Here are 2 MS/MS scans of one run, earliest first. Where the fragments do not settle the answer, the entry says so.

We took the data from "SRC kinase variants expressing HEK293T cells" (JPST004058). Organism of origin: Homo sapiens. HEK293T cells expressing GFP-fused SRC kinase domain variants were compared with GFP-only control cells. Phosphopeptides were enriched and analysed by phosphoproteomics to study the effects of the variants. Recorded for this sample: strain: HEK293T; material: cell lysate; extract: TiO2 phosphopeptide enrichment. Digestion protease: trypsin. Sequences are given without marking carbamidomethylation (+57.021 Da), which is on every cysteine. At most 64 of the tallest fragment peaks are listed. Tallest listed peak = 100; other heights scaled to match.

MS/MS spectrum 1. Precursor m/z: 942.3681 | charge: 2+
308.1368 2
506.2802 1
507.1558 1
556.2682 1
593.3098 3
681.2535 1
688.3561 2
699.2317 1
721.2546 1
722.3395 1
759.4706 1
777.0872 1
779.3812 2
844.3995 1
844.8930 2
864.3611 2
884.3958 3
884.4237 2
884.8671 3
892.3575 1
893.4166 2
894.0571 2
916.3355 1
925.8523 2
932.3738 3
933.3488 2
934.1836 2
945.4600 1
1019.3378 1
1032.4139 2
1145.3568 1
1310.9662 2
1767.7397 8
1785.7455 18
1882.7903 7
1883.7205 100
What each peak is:
506.2802	y4
593.3098	y5 +S
722.3395	y6 +E
779.3812	y7 +G
507.1558	b4
308.1368	b3-H3PO4
933.3488	precursor-H2O^2+
Best candidate: T[+79.9663]HSTSSSLGS[+79.9663]GESPFSR
Conf.: 0.15
Competing matches: THS[+79.9663]TSSSLGS[+79.9663]GESPFSR (prob. 0.10); T[+79.9663]HSTSSS[+79.9663]LGSGESPFSR (prob. 0.10); THS[+79.9663]TSSS[+79.9663]LGSGESPFSR (prob. 0.05)
These differ only in where the modification sits.

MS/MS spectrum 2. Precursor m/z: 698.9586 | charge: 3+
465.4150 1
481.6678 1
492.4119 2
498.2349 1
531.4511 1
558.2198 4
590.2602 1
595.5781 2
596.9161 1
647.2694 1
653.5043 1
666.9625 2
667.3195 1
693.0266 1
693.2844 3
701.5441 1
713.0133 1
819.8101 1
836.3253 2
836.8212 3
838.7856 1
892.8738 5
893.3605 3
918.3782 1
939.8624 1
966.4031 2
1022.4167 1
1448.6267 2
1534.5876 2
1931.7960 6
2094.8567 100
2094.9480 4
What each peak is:
647.2694	y4
918.3782	y7 +GVD
1534.5876	y12
836.3253	y13^2+ +H
892.8738	y14^2+ +L
595.5781	y14^3+
1931.7960	y15 +F
966.4031	y15^2+
1448.6267	b12
693.2844	precursor-NH3^3+
2094.8567	precursor
836.8212	y13^2+ iso1
Best candidate: YFLHDDRDDGVDY[+79.9663]WAK
Conf.: 0.90
Monoisotopic mass: 2093.8520 Da
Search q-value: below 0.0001
From protein: Bcl-2-associated transcription factor 1 (BCLAF1, Q9NYF8)
Species: Homo sapiens